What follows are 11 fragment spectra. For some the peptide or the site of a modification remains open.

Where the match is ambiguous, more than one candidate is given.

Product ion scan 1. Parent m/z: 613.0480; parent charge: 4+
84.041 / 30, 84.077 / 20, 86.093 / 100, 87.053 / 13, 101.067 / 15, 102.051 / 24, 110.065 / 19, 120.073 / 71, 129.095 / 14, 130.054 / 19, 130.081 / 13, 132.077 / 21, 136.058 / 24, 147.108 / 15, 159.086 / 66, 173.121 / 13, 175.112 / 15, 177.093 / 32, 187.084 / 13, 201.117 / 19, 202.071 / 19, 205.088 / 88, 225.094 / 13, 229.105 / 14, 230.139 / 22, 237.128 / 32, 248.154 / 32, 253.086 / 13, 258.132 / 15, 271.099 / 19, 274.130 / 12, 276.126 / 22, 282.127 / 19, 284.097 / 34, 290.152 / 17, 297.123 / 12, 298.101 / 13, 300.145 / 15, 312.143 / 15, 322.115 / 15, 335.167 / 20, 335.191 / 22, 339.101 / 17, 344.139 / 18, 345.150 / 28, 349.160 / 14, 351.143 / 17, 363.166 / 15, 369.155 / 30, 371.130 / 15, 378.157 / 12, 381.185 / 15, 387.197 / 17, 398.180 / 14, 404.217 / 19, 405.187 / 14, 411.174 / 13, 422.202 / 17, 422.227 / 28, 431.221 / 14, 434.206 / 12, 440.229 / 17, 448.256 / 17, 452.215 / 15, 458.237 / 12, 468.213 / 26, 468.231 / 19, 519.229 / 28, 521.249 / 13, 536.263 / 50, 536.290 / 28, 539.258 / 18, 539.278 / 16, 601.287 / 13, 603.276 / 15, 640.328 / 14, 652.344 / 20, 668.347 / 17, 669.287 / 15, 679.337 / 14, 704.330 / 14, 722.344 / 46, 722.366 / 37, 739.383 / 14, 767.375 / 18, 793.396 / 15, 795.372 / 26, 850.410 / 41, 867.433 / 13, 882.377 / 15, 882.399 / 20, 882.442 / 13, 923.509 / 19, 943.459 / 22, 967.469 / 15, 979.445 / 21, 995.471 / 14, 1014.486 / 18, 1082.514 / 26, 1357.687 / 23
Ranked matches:
1) FGASISGSHVAIDDIEGAWNSSTK: 0.90
Modified residues: none
Backbone bonds with an ion: 10 of 23
Annotation: {"y(5)": 536.263, "y(6)": 722.344, "y(8)": 850.410, "b(4)-H2O": 345.150, "y(4)": 422.227, "y(3)": 335.191, "b(10)": 943.459, "y(9)": 979.445, "y(4)-H2O": 404.217, "b(11)": 1014.486, "b(4)": 363.166, "y(7)": 793.396, "y(6)-H2O": 704.330, "b(2)-H2O": 187.084, "b(5)-H2O": 458.237}

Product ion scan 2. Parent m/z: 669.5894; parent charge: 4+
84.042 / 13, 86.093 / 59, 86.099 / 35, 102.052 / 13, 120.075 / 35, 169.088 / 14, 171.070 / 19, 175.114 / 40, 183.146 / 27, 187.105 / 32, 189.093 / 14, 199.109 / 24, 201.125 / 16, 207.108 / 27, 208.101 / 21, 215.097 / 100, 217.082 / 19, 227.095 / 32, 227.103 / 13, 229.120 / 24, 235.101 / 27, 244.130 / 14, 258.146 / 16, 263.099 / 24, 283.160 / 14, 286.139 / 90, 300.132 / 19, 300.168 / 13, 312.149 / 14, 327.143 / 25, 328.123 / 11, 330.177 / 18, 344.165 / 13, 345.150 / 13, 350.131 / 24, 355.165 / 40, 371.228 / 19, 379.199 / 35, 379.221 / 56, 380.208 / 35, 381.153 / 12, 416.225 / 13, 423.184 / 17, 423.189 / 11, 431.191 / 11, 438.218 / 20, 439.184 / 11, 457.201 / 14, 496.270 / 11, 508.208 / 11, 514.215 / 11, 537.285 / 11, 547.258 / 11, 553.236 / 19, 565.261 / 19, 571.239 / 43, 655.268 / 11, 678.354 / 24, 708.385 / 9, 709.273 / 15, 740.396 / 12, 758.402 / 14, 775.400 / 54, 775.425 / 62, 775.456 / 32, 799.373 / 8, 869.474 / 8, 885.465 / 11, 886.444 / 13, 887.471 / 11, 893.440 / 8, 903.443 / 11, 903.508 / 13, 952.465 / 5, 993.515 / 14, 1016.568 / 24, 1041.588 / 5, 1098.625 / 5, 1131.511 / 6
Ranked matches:
1) VDALPEQTDVESFDLLQPLADGFR: 0.60
2) something unlisted: 0.40
Annotation: {"b(3)": 286.139, "y(7)": 775.400, "Imm-L/I": 86.099, "y(7)-H2O++": 379.199, "a(2)": 187.105, "y(6)": 678.354, "internal SFD": 350.131, "y(9)": 1016.568, "a(3)": 258.146, "y(8)-NH3": 886.444, "y(5)-H2O": 547.258, "y(8)-H2O": 885.465, "b(5)": 496.270}

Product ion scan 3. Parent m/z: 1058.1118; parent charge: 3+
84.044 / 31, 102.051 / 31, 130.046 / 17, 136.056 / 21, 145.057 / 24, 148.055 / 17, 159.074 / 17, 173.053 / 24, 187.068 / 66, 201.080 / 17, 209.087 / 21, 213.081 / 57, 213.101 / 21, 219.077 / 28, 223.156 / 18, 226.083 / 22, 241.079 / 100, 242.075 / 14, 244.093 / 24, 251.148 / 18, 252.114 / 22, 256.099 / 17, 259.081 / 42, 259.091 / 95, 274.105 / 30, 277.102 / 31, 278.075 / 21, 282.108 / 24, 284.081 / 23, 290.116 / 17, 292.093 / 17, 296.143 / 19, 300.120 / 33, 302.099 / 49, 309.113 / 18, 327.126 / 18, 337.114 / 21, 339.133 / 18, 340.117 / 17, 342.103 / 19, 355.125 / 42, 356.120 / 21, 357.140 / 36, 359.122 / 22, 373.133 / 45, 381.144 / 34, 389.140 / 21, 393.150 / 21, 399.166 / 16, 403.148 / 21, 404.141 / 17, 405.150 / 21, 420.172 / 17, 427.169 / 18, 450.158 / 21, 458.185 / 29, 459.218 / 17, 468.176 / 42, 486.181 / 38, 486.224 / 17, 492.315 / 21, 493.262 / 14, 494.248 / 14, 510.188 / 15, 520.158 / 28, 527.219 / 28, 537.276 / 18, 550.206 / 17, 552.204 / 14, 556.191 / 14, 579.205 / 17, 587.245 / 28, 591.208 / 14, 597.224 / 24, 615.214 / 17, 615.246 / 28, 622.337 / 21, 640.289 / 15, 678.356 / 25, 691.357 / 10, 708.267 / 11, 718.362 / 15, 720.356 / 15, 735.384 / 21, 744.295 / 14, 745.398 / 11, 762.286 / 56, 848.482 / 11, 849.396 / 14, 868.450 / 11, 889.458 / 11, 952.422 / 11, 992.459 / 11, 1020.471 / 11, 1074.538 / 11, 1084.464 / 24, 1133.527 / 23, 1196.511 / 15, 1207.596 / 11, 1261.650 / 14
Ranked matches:
1) DGEAM[Oxidation]ALENHLQLNDENEENQPDSGEEE: 0.90
Modified residues: oxidation on M5
Backbone bonds with an ion: 7 of 27
Annotation: {"y(2)-H2O": 259.091, "y(7)": 762.286, "b(3)": 302.099, "b(4)": 373.133, "b(4)-H2O": 355.125, "Imm-E-H2O": 84.044, "y(2)": 277.102, "a(3)": 274.105, "b(2)": 173.053, "b(11)-CH4SO": 1133.527, "y(5)": 550.206, "b(7)-CH4SO": 640.289, "b(6)": 591.208}

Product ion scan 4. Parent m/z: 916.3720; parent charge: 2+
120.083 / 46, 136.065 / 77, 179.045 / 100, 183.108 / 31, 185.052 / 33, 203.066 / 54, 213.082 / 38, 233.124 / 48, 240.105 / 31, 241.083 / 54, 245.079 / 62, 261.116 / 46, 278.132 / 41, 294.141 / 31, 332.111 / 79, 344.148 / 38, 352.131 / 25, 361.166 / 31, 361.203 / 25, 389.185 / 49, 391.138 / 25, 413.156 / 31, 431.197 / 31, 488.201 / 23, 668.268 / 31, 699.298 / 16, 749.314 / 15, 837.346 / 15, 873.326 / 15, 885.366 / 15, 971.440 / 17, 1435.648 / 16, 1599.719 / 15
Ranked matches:
1) SDEVTPYQEEGDFGVC[Carbamidomethyl]: 0.60
2) something unlisted: 0.40
Annotation: {"y(1)": 179.045, "b(3)": 332.111, "b(2)": 203.066, "Imm-F": 120.083, "internal DEV": 344.148, "b(2)-H2O": 185.052}

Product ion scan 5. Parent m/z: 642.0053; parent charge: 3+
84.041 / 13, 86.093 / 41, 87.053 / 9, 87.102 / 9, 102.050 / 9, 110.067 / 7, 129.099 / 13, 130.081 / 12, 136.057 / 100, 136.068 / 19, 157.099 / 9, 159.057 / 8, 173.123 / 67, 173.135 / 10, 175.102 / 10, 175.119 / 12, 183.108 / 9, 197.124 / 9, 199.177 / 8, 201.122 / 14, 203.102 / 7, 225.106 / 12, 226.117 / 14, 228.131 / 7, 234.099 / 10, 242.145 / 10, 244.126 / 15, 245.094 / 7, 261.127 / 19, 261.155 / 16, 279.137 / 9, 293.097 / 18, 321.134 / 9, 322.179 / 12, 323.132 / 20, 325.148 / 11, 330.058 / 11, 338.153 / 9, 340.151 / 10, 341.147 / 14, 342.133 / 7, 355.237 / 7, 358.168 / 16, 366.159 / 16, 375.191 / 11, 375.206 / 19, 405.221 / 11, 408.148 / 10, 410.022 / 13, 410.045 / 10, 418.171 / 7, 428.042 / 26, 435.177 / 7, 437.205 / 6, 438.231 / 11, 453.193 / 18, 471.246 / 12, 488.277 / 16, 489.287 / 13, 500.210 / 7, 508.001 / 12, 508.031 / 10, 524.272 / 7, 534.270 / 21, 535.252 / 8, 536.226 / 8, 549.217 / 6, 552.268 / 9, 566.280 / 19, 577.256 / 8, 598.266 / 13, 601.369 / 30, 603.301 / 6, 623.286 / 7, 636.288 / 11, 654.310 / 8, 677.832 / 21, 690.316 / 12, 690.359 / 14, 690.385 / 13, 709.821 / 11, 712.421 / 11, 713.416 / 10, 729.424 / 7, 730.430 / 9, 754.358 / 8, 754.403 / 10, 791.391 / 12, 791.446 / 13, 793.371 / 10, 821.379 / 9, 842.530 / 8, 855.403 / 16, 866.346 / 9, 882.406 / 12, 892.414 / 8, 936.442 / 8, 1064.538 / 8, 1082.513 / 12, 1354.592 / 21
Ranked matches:
1) SINGGHSVSNELQLLNNK: 0.90
Modified residues: none
Backbone bonds with an ion: 6 of 17
Annotation: {"y(5)": 601.369, "y(3)": 375.206, "y(3)-NH3": 358.168, "y(4)": 488.277, "y(2)": 261.155, "y(2)-NH3": 244.126, "b(2)": 201.122, "b(9)-H2O": 821.379, "y(6)": 729.424}

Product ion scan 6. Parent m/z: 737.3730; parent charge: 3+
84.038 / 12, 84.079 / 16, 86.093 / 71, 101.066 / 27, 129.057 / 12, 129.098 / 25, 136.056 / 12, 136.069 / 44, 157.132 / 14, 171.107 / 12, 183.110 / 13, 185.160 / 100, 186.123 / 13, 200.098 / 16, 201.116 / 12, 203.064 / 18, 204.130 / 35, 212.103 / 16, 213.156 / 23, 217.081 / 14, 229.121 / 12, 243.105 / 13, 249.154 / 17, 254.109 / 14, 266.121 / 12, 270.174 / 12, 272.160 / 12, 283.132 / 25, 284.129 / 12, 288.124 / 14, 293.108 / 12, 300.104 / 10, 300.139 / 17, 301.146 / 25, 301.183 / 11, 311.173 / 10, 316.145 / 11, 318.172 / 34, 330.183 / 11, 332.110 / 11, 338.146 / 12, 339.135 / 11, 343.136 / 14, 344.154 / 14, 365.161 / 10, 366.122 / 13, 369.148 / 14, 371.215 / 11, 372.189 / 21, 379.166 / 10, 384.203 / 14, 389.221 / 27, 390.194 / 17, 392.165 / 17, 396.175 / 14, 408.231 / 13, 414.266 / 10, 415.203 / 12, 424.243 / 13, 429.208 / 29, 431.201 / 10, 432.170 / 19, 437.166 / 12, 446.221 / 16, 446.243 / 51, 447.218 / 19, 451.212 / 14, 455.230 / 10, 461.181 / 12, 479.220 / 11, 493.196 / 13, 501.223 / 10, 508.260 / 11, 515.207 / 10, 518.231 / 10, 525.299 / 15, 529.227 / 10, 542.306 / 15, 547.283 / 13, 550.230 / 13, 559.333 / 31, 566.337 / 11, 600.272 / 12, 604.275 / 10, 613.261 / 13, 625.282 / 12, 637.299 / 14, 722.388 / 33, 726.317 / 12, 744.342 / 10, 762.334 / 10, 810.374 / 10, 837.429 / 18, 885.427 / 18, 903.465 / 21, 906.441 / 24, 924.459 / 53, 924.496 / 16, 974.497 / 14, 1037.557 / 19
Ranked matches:
1) VIGTATSESGAQAISDYLGANGK: 0.90
Modified residues: none
Backbone bonds with an ion: 9 of 22
Annotation: {"y(9)": 924.459, "y(5)": 446.243, "y(7)": 722.388, "y(6)": 559.333, "y(4)": 389.221, "y(9)-H2O": 906.441, "y(4)-NH3": 372.189, "b(10)": 903.465, "y(10)": 1037.557, "y(8)": 837.429, "y(6)-NH3": 542.306, "b(11)": 974.497, "internal ISDY": 479.220}

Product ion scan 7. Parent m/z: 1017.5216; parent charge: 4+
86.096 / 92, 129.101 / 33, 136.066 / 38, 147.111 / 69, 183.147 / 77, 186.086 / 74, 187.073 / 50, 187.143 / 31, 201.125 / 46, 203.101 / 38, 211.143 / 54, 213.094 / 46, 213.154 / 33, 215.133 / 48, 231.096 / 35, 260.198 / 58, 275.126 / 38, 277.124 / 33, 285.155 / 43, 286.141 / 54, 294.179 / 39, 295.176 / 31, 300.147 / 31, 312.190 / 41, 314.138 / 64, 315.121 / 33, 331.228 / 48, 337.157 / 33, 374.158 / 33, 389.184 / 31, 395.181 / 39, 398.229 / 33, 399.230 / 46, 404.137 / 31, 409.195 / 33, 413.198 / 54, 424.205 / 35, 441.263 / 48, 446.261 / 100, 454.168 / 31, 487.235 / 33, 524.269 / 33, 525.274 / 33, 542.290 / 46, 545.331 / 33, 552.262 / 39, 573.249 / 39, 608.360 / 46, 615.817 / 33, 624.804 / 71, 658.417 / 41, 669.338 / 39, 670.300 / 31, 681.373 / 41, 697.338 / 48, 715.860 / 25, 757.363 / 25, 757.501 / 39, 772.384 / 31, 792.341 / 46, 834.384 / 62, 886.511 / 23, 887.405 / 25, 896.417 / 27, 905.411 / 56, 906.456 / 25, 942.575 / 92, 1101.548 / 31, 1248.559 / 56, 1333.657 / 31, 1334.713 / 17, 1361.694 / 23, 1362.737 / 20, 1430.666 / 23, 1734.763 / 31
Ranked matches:
1) ISEETHHALTELSTNAGYPITETLSGSGDLGQVLVDAIK: 0.90
Modified residues: none
Backbone bonds with an ion: 14 of 38
Annotation: {"y(4)": 446.261, "y(9)": 942.575, "Imm-L/I": 86.096, "b(11)++": 624.804, "y(1)": 147.111, "b(7)": 834.384, "y(2)": 260.198, "b(8)": 905.411, "internal GDL": 286.141, "y(3)": 331.228, "b(2)": 201.125, "y(6)": 658.417, "y(7)": 757.501, "y(5)": 545.331, "y(1)-H2O": 129.101, "internal AGYP": 389.184, "b(10)-H2O": 1101.548, "b(17)++": 896.417, "b(8)-H2O": 887.405, "b(13)-H2O++": 715.860, "b(12)": 1361.694, "b(13)-H2O": 1430.666}

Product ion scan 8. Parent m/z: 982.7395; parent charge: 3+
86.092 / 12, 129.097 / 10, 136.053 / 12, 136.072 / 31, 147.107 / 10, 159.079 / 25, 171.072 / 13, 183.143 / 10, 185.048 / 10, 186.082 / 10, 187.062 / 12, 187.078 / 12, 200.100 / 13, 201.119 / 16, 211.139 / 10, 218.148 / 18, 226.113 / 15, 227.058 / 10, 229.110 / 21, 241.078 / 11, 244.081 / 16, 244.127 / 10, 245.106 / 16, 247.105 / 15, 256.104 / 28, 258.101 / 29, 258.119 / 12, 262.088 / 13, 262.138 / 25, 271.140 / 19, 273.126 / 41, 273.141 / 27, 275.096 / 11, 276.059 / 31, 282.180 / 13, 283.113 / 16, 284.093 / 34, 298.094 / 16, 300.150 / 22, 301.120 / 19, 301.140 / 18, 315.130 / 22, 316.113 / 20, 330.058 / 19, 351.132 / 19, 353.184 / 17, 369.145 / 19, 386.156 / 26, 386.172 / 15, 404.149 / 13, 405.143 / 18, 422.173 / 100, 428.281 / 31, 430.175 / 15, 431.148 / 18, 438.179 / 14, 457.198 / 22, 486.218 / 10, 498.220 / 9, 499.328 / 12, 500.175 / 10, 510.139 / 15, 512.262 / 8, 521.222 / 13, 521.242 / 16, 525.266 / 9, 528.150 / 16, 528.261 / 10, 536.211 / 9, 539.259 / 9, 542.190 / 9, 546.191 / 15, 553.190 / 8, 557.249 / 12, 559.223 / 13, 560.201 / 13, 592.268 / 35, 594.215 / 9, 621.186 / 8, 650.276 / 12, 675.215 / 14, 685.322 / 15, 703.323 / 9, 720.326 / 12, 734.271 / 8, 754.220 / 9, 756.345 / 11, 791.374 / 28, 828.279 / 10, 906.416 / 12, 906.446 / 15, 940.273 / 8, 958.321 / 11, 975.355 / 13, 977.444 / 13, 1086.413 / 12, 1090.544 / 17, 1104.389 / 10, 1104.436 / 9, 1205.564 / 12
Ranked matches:
1) NWEEDDGEEYC[Carbamidomethyl]TAAADLADAQAVC[Carbamidomethyl]DK: 0.90
Modified residues: carbamidomethylation on C11 and carbamidomethylation on C24
Backbone bonds with an ion: 14 of 25
Annotation: {"y(3)": 422.173, "y(5)": 592.268, "y(7)": 791.374, "a(2)": 273.141, "y(2)": 262.138, "internal DAQ": 315.130, "internal GEE": 316.113, "internal AQA": 271.140, "y(3)-NH3": 405.143, "y(10)": 1090.544, "b(2)-H2O": 283.113, "y(4)": 521.242, "internal ADAQ": 386.172, "b(3)": 430.175, "internal WEED": 560.201, "b(8)": 975.355, "y(9)": 977.444, "b(4)": 559.223, "y(8)": 906.416, "y(11)": 1205.564, "y(6)": 720.326, "b(8)-NH3": 958.321, "y(2)-H2O": 244.127, "b(7)-H2O": 828.279, "b(9)": 1104.389, "y(6)-NH3": 703.323, "b(4)-NH3": 542.190}

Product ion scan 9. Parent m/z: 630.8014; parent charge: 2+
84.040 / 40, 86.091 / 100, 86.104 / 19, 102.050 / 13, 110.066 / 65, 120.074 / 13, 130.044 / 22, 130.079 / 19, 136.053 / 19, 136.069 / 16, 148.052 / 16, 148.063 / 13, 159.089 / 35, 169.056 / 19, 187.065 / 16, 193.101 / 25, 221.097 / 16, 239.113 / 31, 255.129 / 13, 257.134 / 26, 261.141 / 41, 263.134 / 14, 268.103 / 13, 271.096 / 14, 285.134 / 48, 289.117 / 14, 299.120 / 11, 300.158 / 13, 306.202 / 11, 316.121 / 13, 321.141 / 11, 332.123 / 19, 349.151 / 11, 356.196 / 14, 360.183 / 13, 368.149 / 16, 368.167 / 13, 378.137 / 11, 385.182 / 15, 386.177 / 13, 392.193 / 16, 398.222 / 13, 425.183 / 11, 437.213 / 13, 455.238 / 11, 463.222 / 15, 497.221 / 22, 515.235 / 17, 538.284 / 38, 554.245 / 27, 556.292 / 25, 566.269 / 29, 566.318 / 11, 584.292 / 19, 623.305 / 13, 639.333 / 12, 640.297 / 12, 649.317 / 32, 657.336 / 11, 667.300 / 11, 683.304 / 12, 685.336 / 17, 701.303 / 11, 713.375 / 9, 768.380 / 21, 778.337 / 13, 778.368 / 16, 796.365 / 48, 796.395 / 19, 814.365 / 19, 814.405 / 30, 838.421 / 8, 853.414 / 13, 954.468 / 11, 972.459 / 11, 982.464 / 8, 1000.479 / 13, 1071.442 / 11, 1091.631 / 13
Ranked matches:
1) EGIFHTEWLE: 0.85
2) something unlisted: 0.15
Modified residues: none
Backbone bonds with an ion: 7 of 9
Annotation: {"b(7)-H2O": 796.365, "y(2)": 261.141, "y(9)++": 566.269, "a(5)": 556.292, "b(5)": 584.292, "b(7)": 814.365, "b(6)": 685.336, "y(1)": 148.063, "b(8)": 1000.479, "b(3)": 300.158, "a(8)": 972.459, "a(6)": 657.336, "b(8)-H2O": 982.464}

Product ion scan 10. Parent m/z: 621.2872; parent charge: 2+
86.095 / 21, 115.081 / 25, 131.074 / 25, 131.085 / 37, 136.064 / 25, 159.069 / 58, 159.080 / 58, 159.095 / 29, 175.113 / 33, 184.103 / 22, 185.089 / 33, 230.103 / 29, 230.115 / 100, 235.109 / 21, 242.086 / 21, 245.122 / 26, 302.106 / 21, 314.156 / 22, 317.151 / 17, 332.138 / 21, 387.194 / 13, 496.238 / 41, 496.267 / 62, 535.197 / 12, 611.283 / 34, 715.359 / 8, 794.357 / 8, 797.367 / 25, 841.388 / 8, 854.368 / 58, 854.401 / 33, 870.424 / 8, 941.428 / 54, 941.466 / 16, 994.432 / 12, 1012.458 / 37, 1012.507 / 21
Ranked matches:
1) SAAASGWDFSSR: 0.90
Modified residues: none
Backbone bonds with an ion: 5 of 11
Annotation: {"b(3)": 230.115, "b(2)": 159.080, "y(8)": 941.428, "a(2)": 131.085, "y(9)": 1012.458, "y(5)": 611.283, "Imm-W": 159.095, "y(2)-NH3": 245.122, "y(6)": 797.367, "y(9)-H2O": 994.432}

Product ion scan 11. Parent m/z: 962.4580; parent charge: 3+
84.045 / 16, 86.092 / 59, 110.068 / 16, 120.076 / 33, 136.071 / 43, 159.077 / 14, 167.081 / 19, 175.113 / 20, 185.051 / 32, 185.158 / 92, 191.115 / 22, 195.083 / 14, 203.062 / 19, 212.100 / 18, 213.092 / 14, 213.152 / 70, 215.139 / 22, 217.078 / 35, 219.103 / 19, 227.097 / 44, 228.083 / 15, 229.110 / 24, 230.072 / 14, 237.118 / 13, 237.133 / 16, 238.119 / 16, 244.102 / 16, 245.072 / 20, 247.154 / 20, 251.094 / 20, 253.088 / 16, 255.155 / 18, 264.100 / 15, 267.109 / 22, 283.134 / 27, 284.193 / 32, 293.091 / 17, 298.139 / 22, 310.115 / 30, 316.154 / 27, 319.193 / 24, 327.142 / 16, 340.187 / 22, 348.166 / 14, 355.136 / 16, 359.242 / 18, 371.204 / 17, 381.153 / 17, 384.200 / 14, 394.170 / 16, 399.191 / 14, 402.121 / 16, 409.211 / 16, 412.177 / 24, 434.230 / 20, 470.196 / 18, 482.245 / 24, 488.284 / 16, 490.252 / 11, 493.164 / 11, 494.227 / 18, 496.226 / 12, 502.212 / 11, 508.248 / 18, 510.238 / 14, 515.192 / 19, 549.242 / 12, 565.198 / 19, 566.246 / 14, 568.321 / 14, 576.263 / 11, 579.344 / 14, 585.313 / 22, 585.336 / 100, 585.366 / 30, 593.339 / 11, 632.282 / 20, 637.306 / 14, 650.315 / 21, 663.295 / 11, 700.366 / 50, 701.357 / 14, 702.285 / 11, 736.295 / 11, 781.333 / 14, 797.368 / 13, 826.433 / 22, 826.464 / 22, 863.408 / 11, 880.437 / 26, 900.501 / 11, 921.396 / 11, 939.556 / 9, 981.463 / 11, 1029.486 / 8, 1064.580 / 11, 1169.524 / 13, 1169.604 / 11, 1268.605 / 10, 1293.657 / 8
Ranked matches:
1) LVAFYDDNGISIDGHVEGWFTDDTAK: 0.60
2) something unlisted: 0.40
Annotation: {"b(3)": 284.193, "y(3)": 319.193, "y(6)-H2O": 632.282, "y(4)": 434.230, "Imm-E-H2O": 84.045, "y(7)++": 399.191, "y(7)": 797.368, "y(10)": 1169.524, "y(5)": 549.242, "y(10)-H2O++": 576.263, "b(8)-NH3": 921.396}

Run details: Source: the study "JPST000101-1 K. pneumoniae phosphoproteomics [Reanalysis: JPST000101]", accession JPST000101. The biological material was derived from Klebsiella pneumoniae. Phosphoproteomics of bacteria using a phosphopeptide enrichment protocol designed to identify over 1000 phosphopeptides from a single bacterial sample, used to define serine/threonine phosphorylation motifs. The sample was digested using trypsin. What were the spectra measured on? TripleTOF 5600.